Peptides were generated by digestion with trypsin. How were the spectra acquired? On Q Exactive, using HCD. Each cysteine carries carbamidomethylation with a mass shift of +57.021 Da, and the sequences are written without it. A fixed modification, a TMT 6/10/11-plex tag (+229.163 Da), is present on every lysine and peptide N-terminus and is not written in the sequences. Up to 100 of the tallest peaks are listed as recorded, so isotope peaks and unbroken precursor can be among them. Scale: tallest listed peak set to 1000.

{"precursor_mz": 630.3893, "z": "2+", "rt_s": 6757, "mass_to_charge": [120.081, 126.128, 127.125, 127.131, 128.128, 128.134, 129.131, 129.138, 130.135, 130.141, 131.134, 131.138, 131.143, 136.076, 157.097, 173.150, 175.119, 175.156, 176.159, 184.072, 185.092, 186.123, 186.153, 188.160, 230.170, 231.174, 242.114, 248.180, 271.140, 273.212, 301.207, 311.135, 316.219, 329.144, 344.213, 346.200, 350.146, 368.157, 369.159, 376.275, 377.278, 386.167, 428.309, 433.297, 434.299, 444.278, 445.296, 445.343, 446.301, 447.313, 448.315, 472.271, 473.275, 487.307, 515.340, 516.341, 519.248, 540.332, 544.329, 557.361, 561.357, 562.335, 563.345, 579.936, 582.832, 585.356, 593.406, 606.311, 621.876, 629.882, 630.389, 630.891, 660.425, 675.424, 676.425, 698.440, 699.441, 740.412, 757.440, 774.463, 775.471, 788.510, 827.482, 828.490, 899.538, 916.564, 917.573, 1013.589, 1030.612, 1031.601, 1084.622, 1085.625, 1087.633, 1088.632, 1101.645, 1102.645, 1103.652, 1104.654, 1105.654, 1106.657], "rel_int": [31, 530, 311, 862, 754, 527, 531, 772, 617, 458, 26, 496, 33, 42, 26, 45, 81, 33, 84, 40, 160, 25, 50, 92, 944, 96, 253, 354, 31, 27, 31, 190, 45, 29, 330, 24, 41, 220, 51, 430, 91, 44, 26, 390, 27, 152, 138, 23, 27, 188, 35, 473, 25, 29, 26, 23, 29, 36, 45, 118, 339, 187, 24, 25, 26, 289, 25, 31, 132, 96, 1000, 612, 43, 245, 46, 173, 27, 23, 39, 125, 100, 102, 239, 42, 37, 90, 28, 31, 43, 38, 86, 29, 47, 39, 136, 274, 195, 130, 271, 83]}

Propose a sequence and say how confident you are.
#1 NQLLEGK, probability 99%

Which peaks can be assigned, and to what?
376.275 (y1+) | 433.297 (y2+) | 562.335 (y3+) | 675.424 (y4+) | 788.510 (y5+) | 916.564 (y6+) | 344.213 (b1+) | 472.271 (b2+) | 585.356 (b3+) | 698.440 (b4+) | 827.482 (b5+) | 544.329 (y3-H2O+) | 899.538 (y6-NH3+) | 316.219 (a1+) | 444.278 (a2+) | 557.361 (a3+) | 621.876 (precursor-NH3++) | 630.389 (precursor++) | 230.170 (tag ion) | 126.128 (reporter ion) | 127.125 (reporter ion) | 127.131 (reporter ion) | 128.128 (reporter ion) | 128.134 (reporter ion) | 129.131 (reporter ion) | 129.138 (reporter ion) | 130.135 (reporter ion) | 130.141 (reporter ion) | 131.134 (reporter ion) | 131.138 (reporter ion) | 131.143 (reporter ion) | 231.174 (tag ion M+1) | 377.278 (y1+ M+1) | 434.299 (y2+ M+1) | 473.275 (b2+ M+1) | 630.891 (precursor++ M+1) | 676.425 (y4+ M+1) | 699.441 (b4+ M+1) | 828.490 (b5+ M+1) | 917.573 (y6+ M+1)